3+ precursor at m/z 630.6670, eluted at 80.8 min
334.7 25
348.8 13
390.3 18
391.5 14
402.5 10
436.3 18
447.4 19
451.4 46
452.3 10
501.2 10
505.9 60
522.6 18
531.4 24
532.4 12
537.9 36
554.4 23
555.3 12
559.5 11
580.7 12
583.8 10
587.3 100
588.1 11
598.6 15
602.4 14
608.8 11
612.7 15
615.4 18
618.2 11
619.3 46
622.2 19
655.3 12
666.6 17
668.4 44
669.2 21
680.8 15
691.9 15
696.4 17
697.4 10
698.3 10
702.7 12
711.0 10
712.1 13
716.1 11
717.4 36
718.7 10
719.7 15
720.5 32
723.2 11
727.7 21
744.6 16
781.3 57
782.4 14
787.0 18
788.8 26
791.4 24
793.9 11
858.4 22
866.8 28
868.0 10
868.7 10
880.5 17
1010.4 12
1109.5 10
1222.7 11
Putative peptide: (+304.21)-MPYT(+27.99)NAVIHEVQR (0.85)
Molecular formula: C77[13C]7H133N21[15N]2O24S; Calculated monoisotopic mass: 1888.9790 Da; Explained intensity: 28%; Order taken from the database: P2-Y3, T4-A6, E10-Q12
Annotation:
436.3  b_1
505.9  b_6^2
531.4  y_4
668.4  y_5
669.2  y_5+i
680.8  b_9^2
696.4  b_3
697.4  b_3+i
781.3  y_6
782.4  y_6+i
858.4  b_12^2
880.5  y_7
1010.4  b_6
1109.5  b_7
1222.7  b_8

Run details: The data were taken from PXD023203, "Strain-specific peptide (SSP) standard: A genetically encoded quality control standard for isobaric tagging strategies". In terms of species, the sample is from Mus musculus. Conditions of this sample: material: liver; mixed channels: liver from 8 mouse strains (129S1/SvImJ, A/J, C57BL/6J, CAST/EiJ, NOD/ShiLtJ, NZO/HlLtJ, PWK/PhJ, WSB/EiJ). Cleavage enzyme: trypsin. Precursors were fragmented using CID; instrument: Orbitrap Eclipse. Expect fragment mass errors of up to 0.5 m/z.